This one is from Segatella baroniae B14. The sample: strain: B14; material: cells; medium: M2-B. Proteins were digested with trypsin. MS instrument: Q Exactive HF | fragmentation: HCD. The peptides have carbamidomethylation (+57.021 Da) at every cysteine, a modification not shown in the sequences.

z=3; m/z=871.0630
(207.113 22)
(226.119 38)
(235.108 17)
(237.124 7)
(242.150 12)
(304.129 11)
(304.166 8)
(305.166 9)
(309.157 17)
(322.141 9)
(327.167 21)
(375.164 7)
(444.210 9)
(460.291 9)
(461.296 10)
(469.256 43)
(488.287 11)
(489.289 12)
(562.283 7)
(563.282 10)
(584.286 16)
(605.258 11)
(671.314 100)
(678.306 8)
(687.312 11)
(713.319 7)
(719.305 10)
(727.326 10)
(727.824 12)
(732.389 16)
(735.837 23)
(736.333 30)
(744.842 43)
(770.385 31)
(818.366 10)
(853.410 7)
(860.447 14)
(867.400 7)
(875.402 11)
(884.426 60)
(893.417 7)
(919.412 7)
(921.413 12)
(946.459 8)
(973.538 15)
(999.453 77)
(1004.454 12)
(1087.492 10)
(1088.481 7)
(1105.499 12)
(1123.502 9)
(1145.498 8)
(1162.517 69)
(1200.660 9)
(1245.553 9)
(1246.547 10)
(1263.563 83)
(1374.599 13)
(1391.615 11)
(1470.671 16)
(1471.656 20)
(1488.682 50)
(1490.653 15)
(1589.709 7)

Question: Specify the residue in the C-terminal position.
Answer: R, arginine.

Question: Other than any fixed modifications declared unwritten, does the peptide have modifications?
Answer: No, nothing to report.

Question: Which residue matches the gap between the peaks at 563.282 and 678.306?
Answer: Spacing 115.024 -> aspartate (D), residue mass 115.027.

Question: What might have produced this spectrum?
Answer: {"YASAGLDGWTTPQTYDNVSDFFR": "99%"}

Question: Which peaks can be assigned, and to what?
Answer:
y5: 671.314
y10: 1263.563
y8: 999.453
y9: 1162.517
y7: 884.426
y12: 1488.682
y3: 469.256
y12++: 744.842
int(PQ): 226.119
y6: 770.385
y12-NH3++: 736.333
y12-H2O++: 735.837
a2: 207.113
int(TPQ): 327.167
y12-NH3: 1471.656
int(TPQ-H2O): 309.157
b2: 235.108
y12-H2O: 1470.671
y4: 584.286
y11-NH3: 1374.599
b11-H2O: 1105.499
b9: 921.413
b10-H2O: 1004.454
int(AGL): 242.150
y11-H2O++: 687.312
int(PQTYD): 605.258
b3-H2O: 304.129
y11: 1391.615
y10-NH3: 1246.547
b6: 563.282
int(PQTYDN): 719.305
b3: 322.141
y10-H2O: 1245.553
b11: 1123.502
y9-NH3: 1145.498
b7: 678.306
y7-NH3: 867.400
a9: 893.417
b4-H2O: 375.164
y13: 1589.709

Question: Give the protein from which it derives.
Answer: Putative membrane protein (PBR_2390, D8DUB4), residues 330 to 352.

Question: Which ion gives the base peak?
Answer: mz=671.314; ion=y5; description=the last 5 residues (SDFFR), charge 1+

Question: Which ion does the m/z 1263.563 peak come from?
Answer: What appears at m/z 1263.563 is y10, namely the last 10 residues (TYDNVSDFFR), charge 1+.